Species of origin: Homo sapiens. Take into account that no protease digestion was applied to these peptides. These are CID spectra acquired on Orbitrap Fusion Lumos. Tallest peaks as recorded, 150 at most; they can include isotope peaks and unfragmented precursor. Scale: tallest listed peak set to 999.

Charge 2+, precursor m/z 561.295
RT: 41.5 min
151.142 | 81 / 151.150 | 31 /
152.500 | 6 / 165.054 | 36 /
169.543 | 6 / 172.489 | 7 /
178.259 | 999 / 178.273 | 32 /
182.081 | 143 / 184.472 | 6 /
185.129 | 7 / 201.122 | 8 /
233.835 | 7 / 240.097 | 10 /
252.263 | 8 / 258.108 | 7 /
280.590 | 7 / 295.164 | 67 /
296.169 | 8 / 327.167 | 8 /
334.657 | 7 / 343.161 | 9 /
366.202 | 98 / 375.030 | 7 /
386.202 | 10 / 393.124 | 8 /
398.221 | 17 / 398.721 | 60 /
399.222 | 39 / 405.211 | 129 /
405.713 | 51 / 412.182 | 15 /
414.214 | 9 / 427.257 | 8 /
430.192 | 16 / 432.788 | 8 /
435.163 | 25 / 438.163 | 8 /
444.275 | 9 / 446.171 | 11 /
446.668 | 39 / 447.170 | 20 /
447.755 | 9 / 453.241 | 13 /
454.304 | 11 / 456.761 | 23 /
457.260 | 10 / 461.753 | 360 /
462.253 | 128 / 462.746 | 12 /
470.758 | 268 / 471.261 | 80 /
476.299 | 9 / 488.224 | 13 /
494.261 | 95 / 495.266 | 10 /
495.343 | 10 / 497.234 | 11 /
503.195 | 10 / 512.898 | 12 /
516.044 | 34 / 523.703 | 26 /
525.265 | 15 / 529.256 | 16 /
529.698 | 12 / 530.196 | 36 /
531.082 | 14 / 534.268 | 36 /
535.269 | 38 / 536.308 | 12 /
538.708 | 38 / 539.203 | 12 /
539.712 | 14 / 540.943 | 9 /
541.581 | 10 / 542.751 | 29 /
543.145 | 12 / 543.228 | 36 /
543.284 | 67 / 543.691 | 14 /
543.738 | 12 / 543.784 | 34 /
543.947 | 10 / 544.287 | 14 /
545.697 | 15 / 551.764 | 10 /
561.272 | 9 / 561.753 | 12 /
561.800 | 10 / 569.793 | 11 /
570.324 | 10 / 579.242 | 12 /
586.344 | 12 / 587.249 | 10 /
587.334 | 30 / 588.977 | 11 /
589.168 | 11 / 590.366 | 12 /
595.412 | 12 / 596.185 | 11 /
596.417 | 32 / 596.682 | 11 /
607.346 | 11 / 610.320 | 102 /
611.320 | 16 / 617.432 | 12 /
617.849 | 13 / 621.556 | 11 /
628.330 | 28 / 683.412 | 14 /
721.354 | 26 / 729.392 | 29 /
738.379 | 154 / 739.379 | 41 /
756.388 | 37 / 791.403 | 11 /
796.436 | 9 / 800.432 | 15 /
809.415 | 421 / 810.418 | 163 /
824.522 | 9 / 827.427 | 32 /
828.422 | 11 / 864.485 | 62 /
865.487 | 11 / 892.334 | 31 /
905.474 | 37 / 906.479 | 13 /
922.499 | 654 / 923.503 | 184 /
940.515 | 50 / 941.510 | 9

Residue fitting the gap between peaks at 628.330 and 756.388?
With a residue mass of 128.059, glutamine (Q) matches the gap of 128.058.

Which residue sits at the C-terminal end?
Residue: tyrosine (Y).

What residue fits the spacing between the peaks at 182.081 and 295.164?
Gap: 113.083 | Match: leucine or isoleucine (L/I) | Residue mass: 113.084

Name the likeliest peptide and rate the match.
- EQKELQALY [99%]

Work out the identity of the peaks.
* 182.081 = y(1)
* 295.164 = y(2)
* 366.202 = y(3)
* 494.261 = y(4)
* 607.346 = y(5)
* 864.485 = y(7)
* 258.108 = b(2)
* 386.202 = b(3)
* 628.330 = b(5)
* 756.388 = b(6)
* 827.427 = b(7)
* 414.214 = b(7)++
* 940.515 = b(8)
* 470.758 = b(8)++
* 240.097 = b(2)-H2O
* 497.234 = b(4)-H2O
* 610.320 = b(5)-H2O
* 738.379 = b(6)-H2O
* 809.415 = b(7)-H2O
* 405.211 = b(7)-H2O++
* 922.499 = b(8)-H2O
* 461.753 = b(8)-H2O++
* 185.129 = int. AL
* 296.169 = y(2) 13C
* 405.713 = b(7)-H2O++ 13C
* 462.253 = b(8)-H2O++ 13C
* 471.261 = b(8)++ 13C
* 495.266 = y(4) 13C
* 611.320 = b(5)-H2O 13C
* 739.379 = b(6)-H2O 13C
* 810.418 = b(7)-H2O 13C
* 865.487 = y(7) 13C
* 923.503 = b(8)-H2O 13C

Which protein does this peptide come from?
Eukaryotic translation initiation factor 4 gamma 1 (EIF4G1, Q04637), residues 1518 to 1526.

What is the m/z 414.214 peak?
The peak at m/z 414.214 is assigned to b(7)++, which represents the first 7 residues (EQKELQA), charge 2+.

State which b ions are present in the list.
b2, b3, b5, b6, b7 and b8.